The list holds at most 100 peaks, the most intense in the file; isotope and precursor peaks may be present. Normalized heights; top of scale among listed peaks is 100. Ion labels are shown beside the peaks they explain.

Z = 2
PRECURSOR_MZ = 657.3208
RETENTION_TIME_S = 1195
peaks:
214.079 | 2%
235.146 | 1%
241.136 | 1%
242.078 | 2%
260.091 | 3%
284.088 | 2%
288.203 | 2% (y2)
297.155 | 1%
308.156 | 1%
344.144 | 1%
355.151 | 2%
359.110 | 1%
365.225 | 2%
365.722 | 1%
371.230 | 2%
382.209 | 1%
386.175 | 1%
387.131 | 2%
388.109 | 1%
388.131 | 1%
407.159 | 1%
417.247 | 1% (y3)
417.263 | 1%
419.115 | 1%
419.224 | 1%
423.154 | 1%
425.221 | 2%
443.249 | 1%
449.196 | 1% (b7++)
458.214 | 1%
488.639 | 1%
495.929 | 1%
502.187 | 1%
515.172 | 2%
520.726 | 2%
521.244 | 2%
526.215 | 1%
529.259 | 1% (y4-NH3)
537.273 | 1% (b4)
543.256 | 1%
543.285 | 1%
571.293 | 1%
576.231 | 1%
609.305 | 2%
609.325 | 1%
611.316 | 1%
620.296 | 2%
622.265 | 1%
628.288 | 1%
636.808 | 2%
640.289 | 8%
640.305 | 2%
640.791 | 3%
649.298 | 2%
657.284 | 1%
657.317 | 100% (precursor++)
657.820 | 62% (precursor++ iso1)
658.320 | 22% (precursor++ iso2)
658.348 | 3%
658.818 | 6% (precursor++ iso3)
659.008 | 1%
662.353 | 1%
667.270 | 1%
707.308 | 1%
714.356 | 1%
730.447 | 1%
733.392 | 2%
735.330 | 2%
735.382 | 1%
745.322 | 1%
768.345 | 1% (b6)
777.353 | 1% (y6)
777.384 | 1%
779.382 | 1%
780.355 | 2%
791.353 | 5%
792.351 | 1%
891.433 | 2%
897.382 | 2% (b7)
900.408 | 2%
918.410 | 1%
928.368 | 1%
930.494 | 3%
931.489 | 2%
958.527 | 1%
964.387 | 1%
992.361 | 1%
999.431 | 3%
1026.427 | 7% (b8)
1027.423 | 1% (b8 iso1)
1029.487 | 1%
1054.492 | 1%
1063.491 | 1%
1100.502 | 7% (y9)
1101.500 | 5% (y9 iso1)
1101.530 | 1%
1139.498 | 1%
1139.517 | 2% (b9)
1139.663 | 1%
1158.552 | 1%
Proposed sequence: [Carbamidomethyl]-RPPEAC[Carbamidomethyl]EELR (prob. 0.85)
Calculated mass: 1312.6194 Da
Precursor mass error: +5.8 ppm
Share of listed intensity explained: 63%
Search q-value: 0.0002
Stretches of unproven order: P2-E4, A5-C6

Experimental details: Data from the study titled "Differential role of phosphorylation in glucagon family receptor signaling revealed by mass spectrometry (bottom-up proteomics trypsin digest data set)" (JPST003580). Taxonomy: Homo sapiens. The study asks which C-terminal tail residues of glucagon-family class B1 GPCRs (GCGR, GIPR, GLP-1R) become phosphorylated after agonist stimulation. In this bottom-up dataset, HEK293-derived cells transiently expressing FLAG-tagged GCGR or GIPR were stimulated for 10 min with 1 µM native peptide agonist or DMSO vehicle. In a further GCGR experiment, cells were treated with a biotinylated agonist or antagonist and the receptor was enriched on streptavidin. Receptors were immunoprecipitated or enriched and digested with trypsin for phosphopeptide quantification. Sample details: strain: FreeStyle 293-F; material: cells; treatment: vehicle (DMSO); time: 10 min. Cleavage enzyme: trypsin.